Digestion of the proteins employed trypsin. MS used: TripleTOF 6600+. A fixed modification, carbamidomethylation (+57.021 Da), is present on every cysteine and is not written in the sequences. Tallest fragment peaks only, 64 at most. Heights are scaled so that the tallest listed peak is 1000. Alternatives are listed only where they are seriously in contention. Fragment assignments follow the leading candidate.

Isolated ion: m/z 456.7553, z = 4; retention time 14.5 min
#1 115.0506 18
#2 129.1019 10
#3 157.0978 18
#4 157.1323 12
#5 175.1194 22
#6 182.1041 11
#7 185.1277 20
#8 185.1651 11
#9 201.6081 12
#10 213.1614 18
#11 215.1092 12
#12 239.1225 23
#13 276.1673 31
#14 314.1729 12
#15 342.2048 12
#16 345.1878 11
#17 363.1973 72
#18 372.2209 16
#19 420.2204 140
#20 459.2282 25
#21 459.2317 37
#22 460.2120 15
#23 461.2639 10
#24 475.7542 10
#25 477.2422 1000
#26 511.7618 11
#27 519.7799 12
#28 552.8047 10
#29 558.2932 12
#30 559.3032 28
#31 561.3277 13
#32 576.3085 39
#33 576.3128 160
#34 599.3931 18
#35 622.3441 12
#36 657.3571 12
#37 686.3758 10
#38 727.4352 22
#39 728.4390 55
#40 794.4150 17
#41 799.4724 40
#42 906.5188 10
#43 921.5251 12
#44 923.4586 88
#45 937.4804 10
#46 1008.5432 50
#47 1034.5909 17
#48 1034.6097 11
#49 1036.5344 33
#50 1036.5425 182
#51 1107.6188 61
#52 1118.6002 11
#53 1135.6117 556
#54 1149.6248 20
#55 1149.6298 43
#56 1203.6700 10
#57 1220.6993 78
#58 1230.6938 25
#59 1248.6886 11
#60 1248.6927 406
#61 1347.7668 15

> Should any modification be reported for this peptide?
No, nothing to report.

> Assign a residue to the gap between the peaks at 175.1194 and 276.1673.
Taking the difference yields 101.0479, in agreement with threonine (T), residue mass 101.0477.

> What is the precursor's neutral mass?
Computed: 1822.992 Da. Method: (m/z − 1.00728) × 4.

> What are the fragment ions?
- y1, 175.1194
- y2, 276.1673
- y3, 363.1973
- y3 2+, 182.1041
- y4, 420.2204
- y5, 477.2422
- y5 2+, 239.1225
- y6, 576.3085
- b5, 558.2932
- b6, 657.3571
- b7, 794.4150
- b8, 923.4586
- b9, 1036.5425
- b10, 1135.6117
- b11, 1248.6927
- b12, 1347.7668
- y3-H2O, 345.1878
- y4-H2O 2+, 201.6081
- y5-H2O, 459.2317
- y5-NH3, 460.2120
- y11-H2O, 1149.6298
- b10-H2O 2+, 559.3032
- b11-H2O, 1230.6938
- a9, 1008.5432
- a10, 1107.6188
- a11, 1220.6993
- internal GG, 115.0506
- internal VG-CO, 129.1019
- internal VG, 157.0978
- internal IV-CO, 185.1651
- internal IV, 213.1614
- internal EIV, 342.2048

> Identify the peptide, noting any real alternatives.
VDKSQVHEIVLVGGSTR, 99%

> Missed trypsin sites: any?
Missed cleavages: 1; C-terminal to K3.

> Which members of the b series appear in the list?
b5, b6, b7, b8, b9, b10, b11 and b12.